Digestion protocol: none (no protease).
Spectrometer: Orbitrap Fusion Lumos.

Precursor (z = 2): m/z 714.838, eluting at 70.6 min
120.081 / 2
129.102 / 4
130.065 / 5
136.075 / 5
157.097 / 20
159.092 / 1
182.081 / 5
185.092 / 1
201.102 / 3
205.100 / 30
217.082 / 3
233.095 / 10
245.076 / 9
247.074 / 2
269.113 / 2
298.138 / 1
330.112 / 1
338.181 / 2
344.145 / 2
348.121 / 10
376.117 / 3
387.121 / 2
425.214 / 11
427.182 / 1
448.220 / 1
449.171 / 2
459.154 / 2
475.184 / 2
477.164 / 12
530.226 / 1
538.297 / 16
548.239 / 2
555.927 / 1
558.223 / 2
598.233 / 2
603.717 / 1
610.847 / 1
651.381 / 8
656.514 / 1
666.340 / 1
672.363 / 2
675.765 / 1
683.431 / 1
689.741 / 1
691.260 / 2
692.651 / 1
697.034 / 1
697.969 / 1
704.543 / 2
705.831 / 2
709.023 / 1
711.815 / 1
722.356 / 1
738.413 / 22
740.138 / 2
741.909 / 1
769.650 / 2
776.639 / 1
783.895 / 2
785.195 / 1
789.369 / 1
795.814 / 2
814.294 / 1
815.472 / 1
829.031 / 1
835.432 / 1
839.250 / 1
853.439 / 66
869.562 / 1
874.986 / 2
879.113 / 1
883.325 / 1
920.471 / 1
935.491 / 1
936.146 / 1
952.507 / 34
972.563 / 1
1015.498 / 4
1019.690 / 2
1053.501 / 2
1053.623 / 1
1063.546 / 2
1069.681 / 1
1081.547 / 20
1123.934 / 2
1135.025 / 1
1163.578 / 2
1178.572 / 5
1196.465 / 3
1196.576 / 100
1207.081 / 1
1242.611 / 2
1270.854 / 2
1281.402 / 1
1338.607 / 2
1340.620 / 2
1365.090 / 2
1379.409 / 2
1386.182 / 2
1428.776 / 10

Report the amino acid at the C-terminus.
It is tyrosine (Y).

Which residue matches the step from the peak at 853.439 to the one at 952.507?
gap=99.068; residue=valine (V); residue mass=99.068

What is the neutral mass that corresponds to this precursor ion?
1427.661 Da, which is the difference m/z − 1.00728 multiplied by 2.

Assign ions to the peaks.
136.075: Imm-Y
182.081: y1
205.100: a2
217.082: int DE-CO
233.095: b2
245.076: int DE
247.074: int MD
330.112: b3-H2O
338.181: y2
344.145: int DEV
348.121: b3
376.117: int MDE
425.214: y3
449.171: a4
459.154: b4-H2O
475.184: int MDEV
477.164: b4
538.297: y4
558.223: b5-H2O
651.381: y5
691.260: b6
705.831: p-H2O^2
738.413: y6
835.432: y7-H2O
853.439: y7
952.507: y8
1063.546: y9-H2O
1081.547: y9
1178.572: y10-H2O
1196.576: y10

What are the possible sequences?
TMDEVDSLLSRY
Confidence: near certain, 99%

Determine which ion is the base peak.
m/z 1196.576, ion y10, the last 10 residues (DEVDSLLSRY), charge 1+.

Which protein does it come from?
Zinc finger FYVE domain-containing protein 26 (ZFYVE26, Q68DK2), residues 1713 to 1724.